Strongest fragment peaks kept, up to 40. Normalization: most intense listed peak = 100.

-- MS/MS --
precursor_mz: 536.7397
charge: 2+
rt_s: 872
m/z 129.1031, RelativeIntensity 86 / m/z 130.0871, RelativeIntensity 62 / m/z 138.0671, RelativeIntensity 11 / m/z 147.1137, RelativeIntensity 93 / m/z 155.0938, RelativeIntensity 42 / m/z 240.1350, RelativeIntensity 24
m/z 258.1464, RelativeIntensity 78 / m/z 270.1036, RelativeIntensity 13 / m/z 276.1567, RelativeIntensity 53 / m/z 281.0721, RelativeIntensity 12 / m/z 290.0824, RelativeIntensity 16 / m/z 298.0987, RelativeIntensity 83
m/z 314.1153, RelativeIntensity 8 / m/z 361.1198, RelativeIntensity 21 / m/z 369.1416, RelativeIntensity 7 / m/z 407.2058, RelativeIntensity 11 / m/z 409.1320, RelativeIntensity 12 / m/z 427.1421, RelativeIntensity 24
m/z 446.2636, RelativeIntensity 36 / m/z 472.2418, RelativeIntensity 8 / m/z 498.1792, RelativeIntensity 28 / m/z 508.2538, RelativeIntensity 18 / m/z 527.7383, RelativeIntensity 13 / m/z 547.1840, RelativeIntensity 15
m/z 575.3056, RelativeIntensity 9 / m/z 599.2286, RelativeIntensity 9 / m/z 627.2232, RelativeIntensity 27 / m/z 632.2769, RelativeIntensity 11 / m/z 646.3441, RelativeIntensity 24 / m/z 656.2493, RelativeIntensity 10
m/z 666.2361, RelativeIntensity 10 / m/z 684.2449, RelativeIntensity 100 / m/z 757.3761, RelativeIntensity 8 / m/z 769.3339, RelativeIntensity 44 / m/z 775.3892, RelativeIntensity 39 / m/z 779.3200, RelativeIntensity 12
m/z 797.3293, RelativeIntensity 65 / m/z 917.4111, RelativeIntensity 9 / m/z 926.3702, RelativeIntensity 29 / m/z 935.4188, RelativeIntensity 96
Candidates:
1) HC(cam)EAEGIEK 99%
Modifications: carbamidomethylation on C2; Precursor error: -0.6 ppm; Intensity explained: 88%; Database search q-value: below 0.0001; Protein: Cleavage and polyadenylation specificity factor subunit 2 (LOC113492478, A0A7E5VBS3); Organism: Trichoplusia ni; Neutral mass: 1071.465 Da; Residues whose order the peaks leave open: none
What each peak is: 129.1031 -> y(1)-H2O | 130.0871 -> y(1)-NH3 | 147.1137 -> y(1) | 258.1464 -> y(2)-H2O | 270.1036 -> a(2) | 276.1567 -> y(2) | 290.0824 -> internal C(cam)E | 298.0987 -> b(2) | 314.1153 -> b(5)++ | 361.1198 -> internal C(cam)EA | 409.1320 -> b(3)-H2O | 427.1421 -> b(3) | 446.2636 -> y(4) | 498.1792 -> b(4) | 527.7383 -> prec-H2O++ | 575.3056 -> y(5) | 599.2286 -> a(5) | 627.2232 -> b(5) | 646.3441 -> y(6) | 656.2493 -> a(6) | 666.2361 -> b(6)-H2O | 684.2449 -> b(6) | 757.3761 -> y(7)-H2O | 769.3339 -> a(7) | 775.3892 -> y(7) | 779.3200 -> b(7)-H2O | 797.3293 -> b(7) | 917.4111 -> y(8)-H2O | 926.3702 -> b(8) | 935.4188 -> y(8)

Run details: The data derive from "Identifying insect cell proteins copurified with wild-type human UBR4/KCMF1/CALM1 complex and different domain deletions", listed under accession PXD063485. The sample under study is from Trichoplusia ni. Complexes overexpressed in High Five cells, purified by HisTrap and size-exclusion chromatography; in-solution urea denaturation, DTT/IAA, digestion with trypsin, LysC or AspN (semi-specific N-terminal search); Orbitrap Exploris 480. Conditions of this sample: strain: High Five cells; material: purified recombinant human UBR4/KCMF1/CALM1 complex with copurified insect proteins; extract: HisTrap affinity and size-exclusion purification. Protease for the digest: trypsin. The fragmentation method was HCD, and the measurements were made on Orbitrap Exploris 480.